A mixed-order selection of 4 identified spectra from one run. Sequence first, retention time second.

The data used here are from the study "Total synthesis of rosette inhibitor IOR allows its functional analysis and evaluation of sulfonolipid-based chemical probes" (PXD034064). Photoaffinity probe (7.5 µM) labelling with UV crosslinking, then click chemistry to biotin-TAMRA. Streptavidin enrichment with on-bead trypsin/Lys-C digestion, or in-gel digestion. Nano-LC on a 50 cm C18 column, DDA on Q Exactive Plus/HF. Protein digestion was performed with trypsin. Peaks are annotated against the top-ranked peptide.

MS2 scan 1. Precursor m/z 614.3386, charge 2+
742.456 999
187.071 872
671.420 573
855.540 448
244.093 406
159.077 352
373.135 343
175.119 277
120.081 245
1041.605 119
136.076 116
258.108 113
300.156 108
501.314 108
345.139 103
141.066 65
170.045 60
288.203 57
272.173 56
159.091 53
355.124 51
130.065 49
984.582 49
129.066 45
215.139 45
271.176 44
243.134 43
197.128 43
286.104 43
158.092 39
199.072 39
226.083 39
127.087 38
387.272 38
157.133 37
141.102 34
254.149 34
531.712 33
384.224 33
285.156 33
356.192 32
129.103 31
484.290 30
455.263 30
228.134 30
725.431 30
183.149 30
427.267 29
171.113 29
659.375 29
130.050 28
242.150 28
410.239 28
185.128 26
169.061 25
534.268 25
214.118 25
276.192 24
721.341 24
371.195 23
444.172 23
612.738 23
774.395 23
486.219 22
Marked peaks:
175.12 y1 +R
288.20 y2 +L
387.27 y3 +V
501.31 y4 +N
671.42 y6 +GL
742.46 y7 +A
855.54 y8 +I
984.58 y9 +E
1041.61 y10 +G
187.07 b2 +DA
244.09 b3 +G
373.14 b4 +E
486.22 b5 +I
158.09 y1-NH3
271.18 y2-NH3
484.29 y4-NH3
725.43 y7-NH3
169.06 b2-H2O
226.08 b3-H2O
355.12 b4-H2O
159.08 a2
345.14 a4
129.07 int. AG
157.13 int. IA-CO
171.11 int. GL
185.13 int. IA
214.12 int. NV
215.14 int. EI-CO
228.13 int. LN
242.15 int. IAG
243.13 int. EI
258.11 int. AGE
285.16 int. GLN
300.16 int. GEI
356.19 int. AGLN
371.20 int. AGEI
384.22 int. GLNV
Best hit: DAGEIAGLNVLR
Certainty: 99%
Alternatives: none close
Retention time: 68.9 min

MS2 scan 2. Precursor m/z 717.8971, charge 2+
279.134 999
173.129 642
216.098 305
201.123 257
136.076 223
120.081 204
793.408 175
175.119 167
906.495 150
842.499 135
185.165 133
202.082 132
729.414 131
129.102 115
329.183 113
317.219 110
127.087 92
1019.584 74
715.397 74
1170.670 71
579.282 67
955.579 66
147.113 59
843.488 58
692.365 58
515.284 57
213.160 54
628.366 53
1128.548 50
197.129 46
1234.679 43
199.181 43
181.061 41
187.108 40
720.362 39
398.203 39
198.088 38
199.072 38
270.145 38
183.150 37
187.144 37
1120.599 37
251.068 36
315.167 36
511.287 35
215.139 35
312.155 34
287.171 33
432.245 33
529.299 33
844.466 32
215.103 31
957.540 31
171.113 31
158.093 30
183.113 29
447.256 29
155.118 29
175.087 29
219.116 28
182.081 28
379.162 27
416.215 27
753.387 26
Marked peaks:
147.11 y1 +K
317.22 y3 +GL
432.25 y4 +D
579.28 y5 +M(+15.99)
692.37 y6 +L
793.41 y7 +T
906.50 y8 +L
1019.58 y9 +L
1234.68 y11 +SQ
201.12 b2 +TV
416.22 b4 +SQ
529.30 b5 +L
129.10 y1-H2O
515.28 y5-CH4SO
628.37 y6-CH4SO
729.41 y7-CH4SO
842.50 y8-CH4SO
955.58 y9-CH4SO
1170.67 y11-CH4SO
183.11 b2-H2O
270.15 b3-H2O
398.20 b4-H2O
511.29 b5-H2O
173.13 a2
315.17 int. VSQ
329.18 int. SQL
Best hit: TVSQLLTLM(+15.99)DGLK
Certainty: 99%
Alternatives: none close
Retention time: 69.2 min

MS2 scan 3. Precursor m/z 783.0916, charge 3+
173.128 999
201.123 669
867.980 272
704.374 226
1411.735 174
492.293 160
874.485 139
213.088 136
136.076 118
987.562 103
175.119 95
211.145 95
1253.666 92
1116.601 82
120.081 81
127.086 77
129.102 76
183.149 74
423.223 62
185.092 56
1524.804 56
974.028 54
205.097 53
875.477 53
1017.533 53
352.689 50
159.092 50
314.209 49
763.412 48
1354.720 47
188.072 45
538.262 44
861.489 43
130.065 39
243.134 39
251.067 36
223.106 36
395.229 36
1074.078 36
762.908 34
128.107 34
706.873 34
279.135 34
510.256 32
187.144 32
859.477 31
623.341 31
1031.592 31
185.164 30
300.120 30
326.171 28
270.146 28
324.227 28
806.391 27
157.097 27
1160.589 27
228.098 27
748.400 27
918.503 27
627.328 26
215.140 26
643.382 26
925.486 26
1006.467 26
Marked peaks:
175.12 y1 +R
492.29 y4 +VFA
704.37 y6 +PD
352.69 y6 2+
874.49 y8 +GI
987.56 y9 +I
1116.60 y10 +E
1253.67 y11 +H
627.33 y11 2+
1354.72 y12 +T
1411.74 y13 +G
1524.80 y14 +I
762.91 y14 2+
867.98 y16 2+ +PL
925.49 y17 2+ +D
974.03 y18 2+ +P
1017.53 y19 2+ +S
1074.08 y20 2+ +I
201.12 b2 +TV
314.21 b3 +I
859.48 y16-NH3 2+
173.13 a2
157.10 int. SP-CO
183.15 int. PL-CO
185.09 int. SP
211.15 int. PL
213.09 int. PD
215.14 int. EI-CO
243.13 int. EI
300.12 int. SPD
324.23 int. PLI
326.17 int. DPL
423.22 int. PDPL
120.08 immonium F
763.41 y14 2+ isotope
Best hit: TVISPDPLIGTHEIGIPDVFAR
Certainty: 99%
Alternatives: none close
Retention time: 82.9 min

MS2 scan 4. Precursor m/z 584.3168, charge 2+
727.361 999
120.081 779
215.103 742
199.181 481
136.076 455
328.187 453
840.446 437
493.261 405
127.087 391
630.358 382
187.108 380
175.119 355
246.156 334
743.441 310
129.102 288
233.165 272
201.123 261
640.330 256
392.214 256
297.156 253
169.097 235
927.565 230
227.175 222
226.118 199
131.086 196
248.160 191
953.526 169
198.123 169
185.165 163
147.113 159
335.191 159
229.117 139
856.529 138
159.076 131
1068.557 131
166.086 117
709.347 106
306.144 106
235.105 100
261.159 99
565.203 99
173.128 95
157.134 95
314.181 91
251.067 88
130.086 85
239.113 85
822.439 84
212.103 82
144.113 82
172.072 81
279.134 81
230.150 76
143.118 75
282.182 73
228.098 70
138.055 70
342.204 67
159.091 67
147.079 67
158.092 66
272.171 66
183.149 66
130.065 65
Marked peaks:
147.11 y1 +K
248.16 y2 +T
335.19 y3 +S
392.21 y4 +G
493.26 y5 +T
640.33 y6 +F
727.36 y7 +S
840.45 y8 +L
953.53 y9 +L
1068.56 y10 +D
215.10 b2 +VD
328.19 b3 +L
129.10 y1-H2O
130.09 y1-NH3
230.15 y2-H2O
709.35 y7-H2O
822.44 y8-H2O
187.11 a2
159.08 int. TG
173.13 int. LS-CO
199.18 int. LL-CO
201.12 int. LS
227.18 int. LL
229.12 int. DL
306.14 int. FTG
342.20 int. DLL
120.08 immonium F
Best hit: VDLLSFTGSTK
Certainty: 99%
Alternatives: none close
Retention time: 66.9 min